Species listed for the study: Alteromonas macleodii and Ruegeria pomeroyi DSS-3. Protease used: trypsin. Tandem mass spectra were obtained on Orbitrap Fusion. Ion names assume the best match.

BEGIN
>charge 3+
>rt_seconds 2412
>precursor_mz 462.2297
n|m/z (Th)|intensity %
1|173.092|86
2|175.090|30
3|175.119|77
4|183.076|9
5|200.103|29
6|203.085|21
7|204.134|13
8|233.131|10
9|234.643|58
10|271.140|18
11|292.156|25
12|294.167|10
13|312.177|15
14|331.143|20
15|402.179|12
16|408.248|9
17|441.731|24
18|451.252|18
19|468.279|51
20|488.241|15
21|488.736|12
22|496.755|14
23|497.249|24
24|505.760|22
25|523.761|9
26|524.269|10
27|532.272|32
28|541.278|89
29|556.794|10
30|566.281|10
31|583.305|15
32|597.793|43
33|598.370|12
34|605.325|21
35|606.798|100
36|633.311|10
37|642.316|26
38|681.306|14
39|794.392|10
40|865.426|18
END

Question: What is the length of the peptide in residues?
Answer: The peptide is 12 residues long.

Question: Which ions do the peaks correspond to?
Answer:
175.119 → y(1) +R
468.279 → y(3) +HR
234.643 → y(3)++
583.305 → y(4) +D
292.156 → y(4)++
441.731 → y(7)++ +ALD
505.760 → y(8)++ +Q
541.278 → y(9)++ +A
606.798 → y(10)++ +M
642.316 → y(11)++ +A
173.092 → b(2) +TA
451.252 → y(3)-NH3
566.281 → y(4)-NH3
681.306 → y(5)-NH3
794.392 → y(6)-NH3
865.426 → y(7)-NH3
496.755 → y(8)-H2O++
497.249 → y(8)-NH3++
532.272 → y(9)-H2O++
597.793 → y(10)-H2O++
633.311 → y(11)-H2O++
175.090 → AM-CO internal
200.103 → AQ internal
203.085 → AM internal
271.140 → AQA internal
294.167 → HR internal
331.143 → MAQ internal
402.179 → AMAQ internal

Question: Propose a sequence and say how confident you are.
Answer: TAMAQALDDHRR
ID confidence: 99%

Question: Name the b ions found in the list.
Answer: b2.

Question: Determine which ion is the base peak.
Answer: That peak, m/z 606.798, is y(10)++: the last 10 residues (MAQALDDHRR), charge 2+.

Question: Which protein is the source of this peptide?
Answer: Rhamnosyl transferase (SPO3503, Q5LMR0, Ruegeria pomeroyi), residues 100 to 111.